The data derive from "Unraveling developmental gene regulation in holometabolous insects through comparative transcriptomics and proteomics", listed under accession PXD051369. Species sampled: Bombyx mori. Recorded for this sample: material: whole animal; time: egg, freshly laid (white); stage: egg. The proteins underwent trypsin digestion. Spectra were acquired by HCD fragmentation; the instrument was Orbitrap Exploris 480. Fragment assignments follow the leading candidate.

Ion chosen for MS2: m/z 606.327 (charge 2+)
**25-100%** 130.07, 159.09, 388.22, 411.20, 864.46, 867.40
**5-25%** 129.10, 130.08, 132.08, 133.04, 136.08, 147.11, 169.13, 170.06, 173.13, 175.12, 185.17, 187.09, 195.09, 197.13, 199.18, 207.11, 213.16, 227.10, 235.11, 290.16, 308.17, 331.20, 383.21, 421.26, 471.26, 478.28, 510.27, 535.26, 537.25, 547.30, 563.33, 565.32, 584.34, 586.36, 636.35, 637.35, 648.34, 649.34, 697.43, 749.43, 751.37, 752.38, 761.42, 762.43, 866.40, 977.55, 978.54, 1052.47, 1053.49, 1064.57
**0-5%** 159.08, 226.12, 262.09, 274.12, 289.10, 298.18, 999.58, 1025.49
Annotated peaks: 175.12 -> y1 | 207.11 -> a2 | 235.11 -> b2 | 563.33 -> y4 | 749.43 -> y6 | 864.46 -> y7 | 977.55 -> y8 | 1064.57 -> y9
Candidates, best first: {"FSIN[Deamidated]SVLFQR": 0.90}
PTMs: deamidation on N4
Calculated monoisotopic mass: 1210.6346 Da
Explained intensity: 13%
Cleavages seen: 6 of 9
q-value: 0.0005
Protein: HORMA domain-containing protein (A0A8R2AHF2)
Protein positions: 25-34
Taxon: Bombyx mori
Neutral mass: 1210.639 Da